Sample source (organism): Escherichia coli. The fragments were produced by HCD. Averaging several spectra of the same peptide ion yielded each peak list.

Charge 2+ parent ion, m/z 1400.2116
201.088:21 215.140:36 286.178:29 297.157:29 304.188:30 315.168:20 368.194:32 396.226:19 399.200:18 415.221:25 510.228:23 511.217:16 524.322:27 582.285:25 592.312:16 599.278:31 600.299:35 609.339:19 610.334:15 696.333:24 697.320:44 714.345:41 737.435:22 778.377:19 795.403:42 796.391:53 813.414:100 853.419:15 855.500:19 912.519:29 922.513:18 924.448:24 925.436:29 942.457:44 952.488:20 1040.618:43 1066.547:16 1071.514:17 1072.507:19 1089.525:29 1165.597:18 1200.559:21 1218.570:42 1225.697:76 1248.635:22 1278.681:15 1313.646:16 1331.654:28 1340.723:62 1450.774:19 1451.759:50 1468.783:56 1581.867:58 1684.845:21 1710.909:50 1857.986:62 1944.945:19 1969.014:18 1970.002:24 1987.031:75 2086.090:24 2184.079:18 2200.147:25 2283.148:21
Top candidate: TLAEGQNVEFEIQDGQKGPAAVNVTAI
Reliability: secure
From protein: Cold shock-like protein CspC (cspC, P0A9Y6)
Species: Escherichia coli
Stretches of unproven order: T1-L2, G5-Q6, G15-Q16, P19-A21, N23-V24, T25-I27
Fragment ions:
304.188: y3
855.500: y9
912.519: y10
1040.618: y11
1225.697: y13
1340.723: y14
1468.783: y15
1581.867: y16
1710.909: y17
1857.986: y18
1987.031: y19
2086.090: y20
2200.147: y21
215.140: b2
286.178: b3
415.221: b4
600.299: b6
714.345: b7
813.414: b8
942.457: b9
1089.525: b10
1218.570: b11
1331.654: b12
1944.945: b18
2184.079: b21
2283.148: b22
1248.635: b24^2+
1450.774: y15-18
1451.759: y15-17
1969.014: y19-18
1970.002: y19-17
582.285: b6-18
696.333: b7-18
697.320: b7-17
795.403: b8-18
796.391: b8-17
924.448: b9-18
925.436: b9-17
1071.514: b10-18
1072.507: b10-17
1200.559: b11-18
1313.646: b12-18
201.088: int. AE
297.157: int. GPAA
315.168: int. NVT
399.200: int. GQNV